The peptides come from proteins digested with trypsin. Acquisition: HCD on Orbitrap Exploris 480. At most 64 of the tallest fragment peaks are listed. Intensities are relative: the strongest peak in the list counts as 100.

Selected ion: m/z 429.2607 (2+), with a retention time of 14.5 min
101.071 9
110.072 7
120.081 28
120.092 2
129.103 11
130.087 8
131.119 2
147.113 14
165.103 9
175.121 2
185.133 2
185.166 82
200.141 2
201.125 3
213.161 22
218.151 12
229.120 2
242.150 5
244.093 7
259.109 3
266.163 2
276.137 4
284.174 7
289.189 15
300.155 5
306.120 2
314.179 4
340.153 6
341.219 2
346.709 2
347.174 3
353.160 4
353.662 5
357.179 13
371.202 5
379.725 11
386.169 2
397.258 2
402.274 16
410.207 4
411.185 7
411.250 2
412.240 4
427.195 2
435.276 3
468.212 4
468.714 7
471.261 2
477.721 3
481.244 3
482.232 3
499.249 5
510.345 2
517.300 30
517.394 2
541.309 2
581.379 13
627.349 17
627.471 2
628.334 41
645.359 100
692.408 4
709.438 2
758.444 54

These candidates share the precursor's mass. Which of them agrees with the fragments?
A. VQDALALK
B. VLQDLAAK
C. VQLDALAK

Choice B, VLQDLAAK. The matched b and y ions number 3 for A, 10 for B and 7 for C.

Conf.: 0.99
Ion assignments:
imm Q 101.071
y1-H2O 129.103
y1-NH3 130.087
y1 147.113
a2 185.166
y2-H2O 200.141
y2-NH3 201.125
b2 213.161
y2 218.151
internal DL 229.120
internal LQ 242.150
internal QD 244.093
y3 289.189
internal DLA 300.155
y6-H2O(2+) 314.179
b3 341.219
internal LQD 357.179
y7(2+) 379.725
y4 402.274
y5 517.300
y6-H2O 627.349
y6-NH3 628.334
y6 645.359
y7 758.444